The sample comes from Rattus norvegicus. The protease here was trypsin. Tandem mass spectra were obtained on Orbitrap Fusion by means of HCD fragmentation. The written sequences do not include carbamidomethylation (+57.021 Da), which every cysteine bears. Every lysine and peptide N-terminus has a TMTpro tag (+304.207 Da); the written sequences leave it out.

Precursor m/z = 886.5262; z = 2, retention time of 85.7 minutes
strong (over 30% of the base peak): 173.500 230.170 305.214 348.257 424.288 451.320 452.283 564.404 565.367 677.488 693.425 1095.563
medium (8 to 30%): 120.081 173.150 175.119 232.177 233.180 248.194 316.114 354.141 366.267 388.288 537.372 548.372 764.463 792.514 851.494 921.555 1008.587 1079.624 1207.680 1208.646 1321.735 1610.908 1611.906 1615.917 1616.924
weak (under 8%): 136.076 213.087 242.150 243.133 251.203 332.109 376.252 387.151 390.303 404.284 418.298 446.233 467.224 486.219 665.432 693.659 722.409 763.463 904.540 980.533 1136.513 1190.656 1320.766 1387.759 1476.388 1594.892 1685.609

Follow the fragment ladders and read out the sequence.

The uncharged mass of the precursor at m/z 886.5262 (2+) is 1771.038 Da.

y ions in order from the C-terminus, measured from water plus a proton (19.018):
y1 451.320: +432.302 = K(+304.21)
y2 564.404: +113.084 = L/I
y3 677.488: +113.084 = L/I
y4 792.514: +115.026 = D
y5 921.555: +129.041 = E
y6 1008.587: +87.032 = S
y7 1079.624: +71.037 = A
y8 1207.680: +128.056 = Q
y9 1320.766: +113.086 = L/I
Gap from the last y ion to MH+: 451.28 = F with the terminal +304.21

Reading the b ions from the N-terminus, with a proton (1.007) as the start:
b1 452.283: +451.276 = F with the terminal +304.21
b2 565.367: +113.084 = L/I
b3 693.425: +128.058 = Q
b4 764.463: +71.038 = A
b5 851.494: +87.031 = S
b6 980.533: +129.039 = E
b7 1095.563: +115.030 = D
b8 1208.646: +113.083 = L/I
b9 1321.735: +113.089 = L/I
What is left from the last b ion to MH+ less water: 432.30 = K(+304.21)

The sequence assigned to this spectrum is FIQASEDLLK, and its computed mass is 1771.038 Da. The mass differences alone cannot distinguish L from I.

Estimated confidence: confident, 99%
What each peak is:
m/z 451.320: y1
m/z 564.404: y2
m/z 677.488: y3
m/z 792.514: y4
m/z 921.555: y5
m/z 1008.587: y6
m/z 1079.624: y7
m/z 1207.680: y8
m/z 1320.766: y9
m/z 452.283: b1
m/z 565.367: b2
m/z 693.425: b3
m/z 764.463: b4
m/z 851.494: b5
m/z 980.533: b6
m/z 1095.563: b7
m/z 1208.646: b8
m/z 1321.735: b9
m/z 424.288: a1
m/z 537.372: a2
m/z 665.432: a3
m/z 242.150: IQ internal
m/z 332.109: SED internal
m/z 120.081: Imm-F
m/z 305.214: intact tag